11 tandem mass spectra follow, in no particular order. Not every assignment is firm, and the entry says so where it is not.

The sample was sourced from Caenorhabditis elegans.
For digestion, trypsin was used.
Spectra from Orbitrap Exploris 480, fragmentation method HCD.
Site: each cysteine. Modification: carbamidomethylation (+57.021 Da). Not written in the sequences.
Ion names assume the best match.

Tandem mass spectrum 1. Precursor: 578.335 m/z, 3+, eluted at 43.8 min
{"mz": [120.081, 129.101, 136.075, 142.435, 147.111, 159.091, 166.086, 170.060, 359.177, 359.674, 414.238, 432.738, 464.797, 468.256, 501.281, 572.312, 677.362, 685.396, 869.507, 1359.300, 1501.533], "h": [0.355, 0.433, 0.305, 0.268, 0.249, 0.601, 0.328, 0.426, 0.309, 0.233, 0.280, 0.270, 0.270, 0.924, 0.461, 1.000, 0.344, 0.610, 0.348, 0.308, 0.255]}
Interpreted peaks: {"immonium Y": 136.075, "b7++": 432.738, "b8++": 468.256, "y5": 501.281, "y6": 572.312, "y7": 685.396, "y9": 869.507}
Leading candidate: YHLIHSLALLASPAAR
Est. probability: 0.90
Alternative assignments: nothing close
Elemental formula: C80H129N23O20
Intensity explained: 46%
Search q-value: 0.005
Order not fixed by the main ion series: Y1-L7, S12-R16

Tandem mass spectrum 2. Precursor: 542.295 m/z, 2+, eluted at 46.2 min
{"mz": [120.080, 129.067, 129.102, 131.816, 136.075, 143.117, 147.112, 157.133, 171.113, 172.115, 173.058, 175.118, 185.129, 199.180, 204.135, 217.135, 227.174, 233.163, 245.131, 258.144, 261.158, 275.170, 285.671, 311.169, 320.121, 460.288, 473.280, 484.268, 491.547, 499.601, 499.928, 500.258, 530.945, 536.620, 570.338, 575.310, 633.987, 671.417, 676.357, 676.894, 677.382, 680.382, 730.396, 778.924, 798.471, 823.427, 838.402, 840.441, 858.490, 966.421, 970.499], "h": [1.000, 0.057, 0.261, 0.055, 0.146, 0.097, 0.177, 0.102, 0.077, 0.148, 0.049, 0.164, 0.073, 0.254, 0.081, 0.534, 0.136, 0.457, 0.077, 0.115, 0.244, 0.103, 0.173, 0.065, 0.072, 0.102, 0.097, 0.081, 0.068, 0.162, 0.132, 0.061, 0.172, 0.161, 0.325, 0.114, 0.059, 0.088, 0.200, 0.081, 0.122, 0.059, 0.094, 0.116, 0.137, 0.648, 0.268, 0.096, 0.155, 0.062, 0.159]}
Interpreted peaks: {"immonium F": 120.080, "y1": 175.118, "a2": 233.163, "b2": 261.158, "y4": 460.288, "y5": 575.310, "y6": 676.357, "y7": 823.427, "y8": 970.499}
Leading candidate: LFFTDSVVR
Est. probability: 0.98
Alternative assignments: nothing close
Elemental formula: C51H78N12O14
Intensity explained: 36%
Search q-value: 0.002
Order not fixed by the main ion series: S6-V8

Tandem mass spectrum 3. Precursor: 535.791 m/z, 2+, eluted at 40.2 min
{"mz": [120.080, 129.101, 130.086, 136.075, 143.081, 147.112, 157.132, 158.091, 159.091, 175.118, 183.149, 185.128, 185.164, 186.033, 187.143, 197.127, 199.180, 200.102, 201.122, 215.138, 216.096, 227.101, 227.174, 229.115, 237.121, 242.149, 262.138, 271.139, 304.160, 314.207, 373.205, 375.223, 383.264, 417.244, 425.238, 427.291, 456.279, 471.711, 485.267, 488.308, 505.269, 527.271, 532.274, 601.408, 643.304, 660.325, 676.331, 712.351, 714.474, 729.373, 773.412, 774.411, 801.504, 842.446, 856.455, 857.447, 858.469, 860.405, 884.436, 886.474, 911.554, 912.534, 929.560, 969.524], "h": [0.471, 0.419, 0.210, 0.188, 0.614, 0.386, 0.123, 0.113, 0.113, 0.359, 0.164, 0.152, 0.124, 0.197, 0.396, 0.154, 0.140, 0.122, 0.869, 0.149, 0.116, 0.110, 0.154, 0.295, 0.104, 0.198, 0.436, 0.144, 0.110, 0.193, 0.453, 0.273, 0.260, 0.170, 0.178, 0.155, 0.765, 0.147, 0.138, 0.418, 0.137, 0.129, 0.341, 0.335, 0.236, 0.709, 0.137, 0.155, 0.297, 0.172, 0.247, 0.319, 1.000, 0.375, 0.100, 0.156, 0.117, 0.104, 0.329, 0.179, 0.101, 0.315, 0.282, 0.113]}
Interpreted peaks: {"y1-H2O": 129.101, "y1-NH3": 130.086, "y1": 147.112, "a2": 201.122, "b2": 229.115, "a3": 314.207, "y3": 373.205, "p-NH3++": 527.271, "y6-NH3": 712.351, "y6": 729.373, "y7": 842.446}
Leading candidate: DILQLDPEK
Est. probability: 0.65
Alternative assignments: nothing close

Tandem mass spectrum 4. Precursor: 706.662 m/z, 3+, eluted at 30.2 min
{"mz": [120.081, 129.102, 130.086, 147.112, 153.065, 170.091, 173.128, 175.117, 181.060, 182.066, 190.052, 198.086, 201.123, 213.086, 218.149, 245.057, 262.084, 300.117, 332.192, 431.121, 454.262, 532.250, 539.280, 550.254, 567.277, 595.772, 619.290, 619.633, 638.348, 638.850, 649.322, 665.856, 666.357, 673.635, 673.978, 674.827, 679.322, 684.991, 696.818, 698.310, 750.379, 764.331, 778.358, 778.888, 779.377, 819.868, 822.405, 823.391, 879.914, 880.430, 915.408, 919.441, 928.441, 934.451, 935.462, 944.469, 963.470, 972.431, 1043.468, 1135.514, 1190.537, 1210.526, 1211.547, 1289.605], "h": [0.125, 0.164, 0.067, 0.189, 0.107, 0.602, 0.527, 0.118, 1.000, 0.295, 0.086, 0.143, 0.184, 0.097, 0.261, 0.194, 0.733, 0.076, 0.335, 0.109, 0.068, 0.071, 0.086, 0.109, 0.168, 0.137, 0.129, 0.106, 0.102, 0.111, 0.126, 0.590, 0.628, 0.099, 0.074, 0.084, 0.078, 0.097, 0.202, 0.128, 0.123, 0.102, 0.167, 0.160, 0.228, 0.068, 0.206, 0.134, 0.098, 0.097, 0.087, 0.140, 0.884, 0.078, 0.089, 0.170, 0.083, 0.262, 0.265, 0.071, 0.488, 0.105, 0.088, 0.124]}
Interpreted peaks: -
Leading candidate: unassigned

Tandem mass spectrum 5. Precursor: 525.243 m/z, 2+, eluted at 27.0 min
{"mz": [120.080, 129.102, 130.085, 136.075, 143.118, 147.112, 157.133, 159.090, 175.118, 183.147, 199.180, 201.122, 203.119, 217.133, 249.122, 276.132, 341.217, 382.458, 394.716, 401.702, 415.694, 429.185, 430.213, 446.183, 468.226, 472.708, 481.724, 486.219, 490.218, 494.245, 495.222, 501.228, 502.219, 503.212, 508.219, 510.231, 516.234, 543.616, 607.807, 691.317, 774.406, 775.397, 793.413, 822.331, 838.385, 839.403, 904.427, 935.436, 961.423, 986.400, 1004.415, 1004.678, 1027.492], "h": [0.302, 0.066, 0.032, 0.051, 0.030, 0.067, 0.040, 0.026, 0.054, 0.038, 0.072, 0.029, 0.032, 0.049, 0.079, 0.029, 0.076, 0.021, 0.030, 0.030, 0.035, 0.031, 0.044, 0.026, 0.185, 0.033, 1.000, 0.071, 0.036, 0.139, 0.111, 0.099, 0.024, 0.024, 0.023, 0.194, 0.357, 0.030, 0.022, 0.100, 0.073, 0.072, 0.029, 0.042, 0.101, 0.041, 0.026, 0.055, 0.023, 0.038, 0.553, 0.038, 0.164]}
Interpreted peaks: -
Leading candidate: no peptide assigned

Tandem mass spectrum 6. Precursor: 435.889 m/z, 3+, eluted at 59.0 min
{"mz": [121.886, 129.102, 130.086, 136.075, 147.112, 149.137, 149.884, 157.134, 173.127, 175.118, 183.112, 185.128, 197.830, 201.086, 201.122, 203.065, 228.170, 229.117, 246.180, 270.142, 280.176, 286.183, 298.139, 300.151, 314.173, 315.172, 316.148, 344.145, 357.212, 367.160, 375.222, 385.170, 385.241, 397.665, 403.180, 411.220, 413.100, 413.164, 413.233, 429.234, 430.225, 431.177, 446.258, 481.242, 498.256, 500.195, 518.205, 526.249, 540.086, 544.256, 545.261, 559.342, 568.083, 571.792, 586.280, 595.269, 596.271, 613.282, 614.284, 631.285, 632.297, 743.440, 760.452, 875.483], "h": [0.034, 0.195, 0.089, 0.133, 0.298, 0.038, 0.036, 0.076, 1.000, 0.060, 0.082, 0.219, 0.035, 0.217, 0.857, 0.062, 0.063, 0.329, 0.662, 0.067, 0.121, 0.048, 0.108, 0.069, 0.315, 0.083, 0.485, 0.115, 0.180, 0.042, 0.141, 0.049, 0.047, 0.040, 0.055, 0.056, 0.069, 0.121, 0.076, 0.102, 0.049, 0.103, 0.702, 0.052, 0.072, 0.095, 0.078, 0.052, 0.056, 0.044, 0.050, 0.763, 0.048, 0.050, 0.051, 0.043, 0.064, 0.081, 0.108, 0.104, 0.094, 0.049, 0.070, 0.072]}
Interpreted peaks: -
Leading candidate: none found

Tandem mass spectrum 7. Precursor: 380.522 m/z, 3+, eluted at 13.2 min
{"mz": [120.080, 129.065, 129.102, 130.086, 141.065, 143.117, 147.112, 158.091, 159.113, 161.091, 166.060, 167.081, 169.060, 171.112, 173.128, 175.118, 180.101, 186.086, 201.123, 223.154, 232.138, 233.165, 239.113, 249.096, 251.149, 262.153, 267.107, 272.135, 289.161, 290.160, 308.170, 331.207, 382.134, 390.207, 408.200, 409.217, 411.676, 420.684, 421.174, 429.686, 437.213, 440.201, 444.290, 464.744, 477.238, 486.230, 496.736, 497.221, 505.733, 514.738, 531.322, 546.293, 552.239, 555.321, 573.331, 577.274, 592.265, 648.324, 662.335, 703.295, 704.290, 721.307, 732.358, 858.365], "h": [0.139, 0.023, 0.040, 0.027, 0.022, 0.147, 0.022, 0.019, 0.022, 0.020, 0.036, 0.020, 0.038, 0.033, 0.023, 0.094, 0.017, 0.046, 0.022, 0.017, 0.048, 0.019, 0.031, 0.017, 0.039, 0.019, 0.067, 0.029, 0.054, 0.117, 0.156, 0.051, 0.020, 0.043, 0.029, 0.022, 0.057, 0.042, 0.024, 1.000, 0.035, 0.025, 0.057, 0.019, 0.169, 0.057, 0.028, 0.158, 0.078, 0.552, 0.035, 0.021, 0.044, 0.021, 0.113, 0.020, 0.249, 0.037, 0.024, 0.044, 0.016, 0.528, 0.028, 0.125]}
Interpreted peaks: {"immonium F": 120.080, "y1-NH3": 158.091, "y1": 175.118, "a2": 233.165, "y2-NH3": 272.135, "y2": 289.161, "b3": 408.200, "y7++": 440.201, "y8-CH4SO++": 464.744, "y8++": 496.736, "y4": 546.293, "y6": 732.358}
Leading candidate: FLM[+15.9949]ADKENR
Est. probability: 0.80
Alternative assignments: nothing close

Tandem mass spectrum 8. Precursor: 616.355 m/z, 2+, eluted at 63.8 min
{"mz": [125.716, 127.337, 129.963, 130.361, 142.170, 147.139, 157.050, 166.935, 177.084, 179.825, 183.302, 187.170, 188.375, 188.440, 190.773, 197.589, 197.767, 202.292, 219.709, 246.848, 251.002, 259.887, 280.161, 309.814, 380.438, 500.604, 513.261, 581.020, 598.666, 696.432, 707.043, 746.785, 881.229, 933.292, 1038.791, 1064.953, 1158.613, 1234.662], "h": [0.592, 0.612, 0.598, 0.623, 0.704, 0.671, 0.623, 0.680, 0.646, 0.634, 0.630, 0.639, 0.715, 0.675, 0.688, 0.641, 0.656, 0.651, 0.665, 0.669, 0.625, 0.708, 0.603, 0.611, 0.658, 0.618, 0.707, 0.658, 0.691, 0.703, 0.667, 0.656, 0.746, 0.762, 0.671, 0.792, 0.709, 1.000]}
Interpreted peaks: -
Leading candidate: not identified

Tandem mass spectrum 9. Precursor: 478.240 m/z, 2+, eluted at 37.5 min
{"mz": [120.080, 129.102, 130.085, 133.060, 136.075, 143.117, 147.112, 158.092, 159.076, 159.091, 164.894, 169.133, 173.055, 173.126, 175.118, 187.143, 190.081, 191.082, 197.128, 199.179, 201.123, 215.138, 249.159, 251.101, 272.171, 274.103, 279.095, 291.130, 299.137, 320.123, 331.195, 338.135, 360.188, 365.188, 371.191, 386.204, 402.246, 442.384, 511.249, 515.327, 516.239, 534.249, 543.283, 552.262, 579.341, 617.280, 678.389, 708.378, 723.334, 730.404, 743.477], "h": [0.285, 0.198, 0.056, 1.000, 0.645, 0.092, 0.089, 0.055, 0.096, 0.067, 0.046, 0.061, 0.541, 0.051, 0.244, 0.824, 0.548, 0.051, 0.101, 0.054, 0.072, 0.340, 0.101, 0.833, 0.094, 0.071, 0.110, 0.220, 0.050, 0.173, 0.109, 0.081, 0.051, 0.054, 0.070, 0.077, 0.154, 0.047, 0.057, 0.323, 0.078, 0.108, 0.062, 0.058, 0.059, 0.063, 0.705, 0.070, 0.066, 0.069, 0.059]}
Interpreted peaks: {"y1": 133.060, "immonium Y": 136.075, "int. TG": 159.076, "y2-NH3": 173.055, "int. LS-CO": 173.126, "a2": 187.143, "y2": 190.081, "y2 M+1": 191.082, "b2-H2O": 197.128, "int. LS": 201.123, "b2": 215.138, "int. SY": 251.101, "y3-NH3": 274.103, "y3": 291.130, "int. SSY-H2O": 320.123, "int. SSY": 338.135, "b4-H2O": 371.191, "y4-H2O": 386.204, "b5-H2O": 534.249, "b5": 552.262, "y7-H2O": 723.334}
Leading candidate: TLSSYLTGN
Est. probability: 0.85
Alternative assignments: nothing close
Elemental formula: C41H66N10O16
Intensity explained: 63%
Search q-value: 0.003
Order not fixed by the main ion series: T1-L2, S3-Y5

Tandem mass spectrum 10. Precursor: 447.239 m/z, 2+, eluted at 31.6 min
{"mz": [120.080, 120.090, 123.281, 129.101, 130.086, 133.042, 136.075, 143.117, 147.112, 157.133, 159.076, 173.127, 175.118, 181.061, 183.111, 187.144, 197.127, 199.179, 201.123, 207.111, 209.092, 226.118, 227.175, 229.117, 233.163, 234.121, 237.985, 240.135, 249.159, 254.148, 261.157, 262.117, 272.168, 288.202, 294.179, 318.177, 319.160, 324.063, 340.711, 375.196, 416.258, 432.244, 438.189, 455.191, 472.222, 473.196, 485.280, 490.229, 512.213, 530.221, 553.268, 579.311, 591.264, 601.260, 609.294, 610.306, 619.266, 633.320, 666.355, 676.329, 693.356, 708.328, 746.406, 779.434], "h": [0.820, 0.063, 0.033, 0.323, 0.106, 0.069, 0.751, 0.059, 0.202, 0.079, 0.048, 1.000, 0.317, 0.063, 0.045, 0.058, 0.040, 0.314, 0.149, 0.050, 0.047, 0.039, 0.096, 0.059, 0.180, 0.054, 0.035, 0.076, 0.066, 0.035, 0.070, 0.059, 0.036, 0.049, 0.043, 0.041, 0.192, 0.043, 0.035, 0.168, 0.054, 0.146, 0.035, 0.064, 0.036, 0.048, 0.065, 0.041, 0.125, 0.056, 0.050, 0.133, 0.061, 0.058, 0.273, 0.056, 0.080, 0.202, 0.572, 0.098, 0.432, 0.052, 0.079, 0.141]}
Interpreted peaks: {"immonium F": 120.080, "y1-H2O": 129.101, "y1-NH3": 130.086, "y1": 147.112, "a2": 233.163, "b2": 261.157, "y3": 318.177, "b6": 633.320, "y7": 746.406}
Leading candidate: FLDLSGNK
Est. probability: 0.65
Alternative assignments: FAGVSLDGK (confidence 0.05)

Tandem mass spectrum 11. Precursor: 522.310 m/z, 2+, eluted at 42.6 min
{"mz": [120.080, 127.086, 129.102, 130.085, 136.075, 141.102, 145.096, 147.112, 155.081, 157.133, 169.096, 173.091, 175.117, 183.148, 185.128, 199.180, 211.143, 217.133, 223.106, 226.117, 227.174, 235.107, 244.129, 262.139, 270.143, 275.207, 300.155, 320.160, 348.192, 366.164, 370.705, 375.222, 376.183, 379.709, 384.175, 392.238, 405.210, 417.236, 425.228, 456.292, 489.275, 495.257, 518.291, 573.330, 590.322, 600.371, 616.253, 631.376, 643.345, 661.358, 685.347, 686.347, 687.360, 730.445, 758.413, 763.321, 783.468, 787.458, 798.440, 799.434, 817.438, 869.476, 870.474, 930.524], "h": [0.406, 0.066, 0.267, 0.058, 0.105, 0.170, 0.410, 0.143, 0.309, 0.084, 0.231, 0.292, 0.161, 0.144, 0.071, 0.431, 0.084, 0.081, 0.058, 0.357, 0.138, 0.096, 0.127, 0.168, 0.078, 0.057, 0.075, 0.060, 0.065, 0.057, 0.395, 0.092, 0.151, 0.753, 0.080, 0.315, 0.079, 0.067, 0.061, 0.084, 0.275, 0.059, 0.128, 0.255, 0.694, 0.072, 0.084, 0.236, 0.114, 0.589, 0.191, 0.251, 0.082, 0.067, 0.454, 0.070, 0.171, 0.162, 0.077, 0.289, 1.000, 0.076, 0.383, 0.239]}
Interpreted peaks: {"y1": 175.117, "a2": 199.180, "b2": 227.174, "int. LGE": 300.155, "y3": 405.210, "y4": 518.291, "y5": 631.376, "y7-H2O": 799.434, "y7": 817.438, "y8": 930.524}
Leading candidate: ILGELLTER
Est. probability: 0.90
Alternative assignments: nothing close
Elemental formula: C46H82N12O15
Intensity explained: 21%
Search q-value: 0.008
Order not fixed by the main ion series: G3-E4, T7-E8